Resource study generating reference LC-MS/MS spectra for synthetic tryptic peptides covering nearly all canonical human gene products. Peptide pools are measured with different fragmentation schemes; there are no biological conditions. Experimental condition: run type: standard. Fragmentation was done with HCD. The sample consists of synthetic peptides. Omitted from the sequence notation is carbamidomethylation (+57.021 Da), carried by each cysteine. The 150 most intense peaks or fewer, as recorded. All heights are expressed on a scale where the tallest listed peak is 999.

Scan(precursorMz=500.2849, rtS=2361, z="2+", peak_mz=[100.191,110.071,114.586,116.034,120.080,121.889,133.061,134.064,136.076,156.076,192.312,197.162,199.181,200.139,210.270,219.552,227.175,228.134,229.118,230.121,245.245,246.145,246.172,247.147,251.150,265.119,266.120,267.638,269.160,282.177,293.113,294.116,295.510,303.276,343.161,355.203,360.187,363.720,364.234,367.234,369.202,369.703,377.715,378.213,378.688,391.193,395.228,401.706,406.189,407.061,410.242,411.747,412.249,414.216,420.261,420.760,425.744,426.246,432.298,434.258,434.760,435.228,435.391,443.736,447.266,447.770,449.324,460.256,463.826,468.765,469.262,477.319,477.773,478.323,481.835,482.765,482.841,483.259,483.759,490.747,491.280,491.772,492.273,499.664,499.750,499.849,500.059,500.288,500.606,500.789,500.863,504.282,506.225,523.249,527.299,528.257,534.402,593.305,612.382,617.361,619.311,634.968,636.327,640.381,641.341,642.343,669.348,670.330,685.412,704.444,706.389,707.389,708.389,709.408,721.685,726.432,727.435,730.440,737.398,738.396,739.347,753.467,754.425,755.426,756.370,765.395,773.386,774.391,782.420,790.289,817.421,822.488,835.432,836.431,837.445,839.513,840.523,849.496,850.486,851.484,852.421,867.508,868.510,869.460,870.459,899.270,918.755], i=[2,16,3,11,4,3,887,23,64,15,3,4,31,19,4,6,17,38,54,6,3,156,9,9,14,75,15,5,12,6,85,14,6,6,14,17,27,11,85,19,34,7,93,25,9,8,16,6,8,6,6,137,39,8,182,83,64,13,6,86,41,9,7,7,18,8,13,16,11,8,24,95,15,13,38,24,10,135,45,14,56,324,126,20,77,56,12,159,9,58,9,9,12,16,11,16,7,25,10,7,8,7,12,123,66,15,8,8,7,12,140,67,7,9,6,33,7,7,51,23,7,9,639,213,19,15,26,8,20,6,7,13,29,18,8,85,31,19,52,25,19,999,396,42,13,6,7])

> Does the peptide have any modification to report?
No modification to report.

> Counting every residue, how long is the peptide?
It contains 8 residues.

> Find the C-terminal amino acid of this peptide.
Asparagine (N).

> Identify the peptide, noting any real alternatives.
{"IIHLYNLN": "99%"}

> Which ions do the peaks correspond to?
[(133.061, "y1"), (246.145, "y2"), (360.187, "y3"), (523.249, "y4"), (773.386, "y6"), (227.175, "b2"), (364.234, "b3"), (477.319, "b4"), (640.381, "b5"), (754.425, "b6"), (377.715, "b6(2+)"), (867.508, "b7"), (434.258, "b7(2+)"), (116.034, "y1-17"), (228.134, "y2-18"), (229.118, "y2-17"), (343.161, "y3-17"), (506.225, "y4-17"), (619.311, "y5-17"), (756.370, "y6-17"), (378.688, "y6-17(2+)"), (435.228, "y7-17(2+)"), (737.398, "b6-17"), (369.202, "b6-17(2+)"), (849.496, "b7-18"), (850.486, "b7-17"), (425.744, "b7-17(2+)"), (199.181, "a2"), (449.324, "a4"), (612.382, "a5"), (726.432, "a6"), (839.513, "a7"), (491.280, "prec-18(2+)"), (491.772, "prec-17(2+)"), (500.288, "prec(2+)"), (251.150, "internal IH"), (414.216, "internal HLY"), (504.282, "internal LYNL"), (527.299, "internal IHLY"), (528.257, "internal HLYN"), (110.071, "imm. H"), (136.076, "imm. Y"), (134.064, "y1 isotope"), (230.121, "y2-17 isotope"), (247.147, "y2 isotope"), (369.703, "b6-17(2+) isotope"), (378.213, "b6(2+) isotope"), (426.246, "b7-17(2+) isotope"), (434.760, "b7(2+) isotope"), (478.323, "b4 isotope"), (492.273, "prec-17(2+) isotope"), (500.789, "prec(2+) isotope"), (727.435, "a6 isotope"), (738.396, "b6-17 isotope"), (755.426, "b6 isotope"), (774.391, "y6 isotope"), (840.523, "a7 isotope"), (851.484, "b7-17 isotope"), (868.510, "b7 isotope")]

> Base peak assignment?
The peak at m/z 867.508 belongs to b7, i.e. the first 7 residues (IIHLYNL), charge 1+.

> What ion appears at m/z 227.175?
What appears at m/z 227.175 is b2, namely the first 2 residues (II), charge 1+.